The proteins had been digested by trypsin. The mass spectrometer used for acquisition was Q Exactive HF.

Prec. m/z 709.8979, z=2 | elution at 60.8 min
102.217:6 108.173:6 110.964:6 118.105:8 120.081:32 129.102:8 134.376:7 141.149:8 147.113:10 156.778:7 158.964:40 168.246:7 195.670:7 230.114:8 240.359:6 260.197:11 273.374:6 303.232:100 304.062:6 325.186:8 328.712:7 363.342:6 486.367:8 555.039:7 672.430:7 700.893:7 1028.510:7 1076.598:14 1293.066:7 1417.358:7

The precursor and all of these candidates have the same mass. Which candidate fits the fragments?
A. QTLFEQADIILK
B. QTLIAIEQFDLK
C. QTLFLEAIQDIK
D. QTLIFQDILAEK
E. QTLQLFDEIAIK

Choose A, QTLFEQADIILK.

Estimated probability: 99%
Fragment annotation:
mz,ion
147.11,y1
260.20,y2
486.37,y4
672.43,y6
1076.60,y9
230.11,b2
129.10,y1-H2O
325.19,b3-H2O
1028.51,b9-H2O
700.89,precursor-H2O^2
120.08,Imm-F